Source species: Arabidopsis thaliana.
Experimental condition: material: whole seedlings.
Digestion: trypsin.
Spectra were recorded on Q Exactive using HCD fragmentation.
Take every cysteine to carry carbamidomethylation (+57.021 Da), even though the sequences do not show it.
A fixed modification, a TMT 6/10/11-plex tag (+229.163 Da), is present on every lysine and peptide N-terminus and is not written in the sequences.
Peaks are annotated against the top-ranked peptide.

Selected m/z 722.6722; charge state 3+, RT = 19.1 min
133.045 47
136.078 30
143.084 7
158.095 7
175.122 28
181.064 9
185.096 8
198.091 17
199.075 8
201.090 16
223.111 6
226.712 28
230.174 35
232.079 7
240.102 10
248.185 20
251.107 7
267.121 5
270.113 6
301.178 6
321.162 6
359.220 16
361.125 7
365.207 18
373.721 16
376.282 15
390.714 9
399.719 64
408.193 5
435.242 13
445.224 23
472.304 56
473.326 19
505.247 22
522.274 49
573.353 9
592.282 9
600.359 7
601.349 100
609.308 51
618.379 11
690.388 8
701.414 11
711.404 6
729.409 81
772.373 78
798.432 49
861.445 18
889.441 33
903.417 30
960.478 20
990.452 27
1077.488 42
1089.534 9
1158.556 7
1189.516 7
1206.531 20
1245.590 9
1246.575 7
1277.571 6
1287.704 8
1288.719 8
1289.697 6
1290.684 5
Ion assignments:
133.05	immonium C(cam)
136.08	immonium Y
158.10	y1-NH3+
175.12	y1+
185.10	int(SP)
201.09	int(AE)
223.11	int(YS-CO)
230.17	cleaved tag
232.08	int(CA)
251.11	int(YS)
321.16	y2-NH3+
359.22	b1+
361.13	int(CAE)
408.19	y3-NH3+
472.30	b2+
505.25	y4-NH3+
522.27	y4+
573.35	a3+
592.28	y5-NH3+
601.35	b3+
609.31	y5+
701.41	a4+
711.40	b4-H2O+
729.41	b4+
772.37	y6+
861.45	a5+
889.44	b5+
903.42	y7+
960.48	b6+
990.45	y8+
1077.49	y9+
1089.53	b7+
1158.56	b8-H2O+
1206.53	y10+
1245.59	b9-H2O+
1246.58	b9-NH3+
1277.57	y11+
Putative peptide: ELEQCAESSMYSPSYR [99%]
Mods: only the fixed ones
Formula: C88[13C]4H141N22[15N]O33S2
Monoisotopic mass: 2164.9608 Da
Mass error: +15.7 ppm
Explained intensity: 70%
Cleavages seen: 13 of 15
Neutral mass: 2164.995 Da
Order not fixed by the main ion series: P13-Y15